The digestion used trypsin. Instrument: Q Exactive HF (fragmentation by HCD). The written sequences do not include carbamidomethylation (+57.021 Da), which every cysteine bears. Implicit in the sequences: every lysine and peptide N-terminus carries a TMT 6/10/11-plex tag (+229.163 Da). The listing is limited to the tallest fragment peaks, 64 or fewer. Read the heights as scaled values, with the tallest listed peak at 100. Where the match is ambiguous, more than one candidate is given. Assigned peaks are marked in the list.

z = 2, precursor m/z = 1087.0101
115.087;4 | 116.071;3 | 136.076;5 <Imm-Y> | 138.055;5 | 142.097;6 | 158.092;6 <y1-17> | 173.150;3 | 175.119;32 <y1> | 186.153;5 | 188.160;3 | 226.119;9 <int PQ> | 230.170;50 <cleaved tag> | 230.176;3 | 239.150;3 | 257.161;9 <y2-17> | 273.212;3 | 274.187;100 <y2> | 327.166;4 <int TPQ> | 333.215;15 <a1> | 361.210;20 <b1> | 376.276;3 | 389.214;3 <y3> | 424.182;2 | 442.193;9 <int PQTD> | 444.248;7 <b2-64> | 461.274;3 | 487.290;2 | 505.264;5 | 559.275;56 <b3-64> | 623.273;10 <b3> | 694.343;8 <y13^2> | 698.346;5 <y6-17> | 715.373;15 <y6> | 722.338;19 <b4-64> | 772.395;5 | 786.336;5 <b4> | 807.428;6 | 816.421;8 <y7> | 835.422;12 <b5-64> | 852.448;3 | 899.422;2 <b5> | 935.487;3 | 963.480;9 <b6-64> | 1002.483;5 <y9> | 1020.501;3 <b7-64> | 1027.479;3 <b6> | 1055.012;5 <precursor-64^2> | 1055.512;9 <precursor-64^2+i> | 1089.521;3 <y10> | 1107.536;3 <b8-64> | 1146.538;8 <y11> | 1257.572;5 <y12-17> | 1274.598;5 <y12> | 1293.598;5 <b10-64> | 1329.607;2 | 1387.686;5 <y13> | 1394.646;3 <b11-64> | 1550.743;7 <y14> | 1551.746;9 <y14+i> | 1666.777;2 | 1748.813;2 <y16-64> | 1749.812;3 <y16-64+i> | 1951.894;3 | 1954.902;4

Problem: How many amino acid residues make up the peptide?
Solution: A total of 17 residues.

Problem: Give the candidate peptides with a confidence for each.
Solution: MM[Oxidation]DYLQGSGETPQTDVR, probability 0.95

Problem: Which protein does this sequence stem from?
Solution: Neutral alpha-glucosidase AB (GANAB, Q14697), residues 338 to 354.

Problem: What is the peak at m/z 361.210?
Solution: The annotation at m/z 361.210 is b1, which stands for the first residue (M), charge 1+.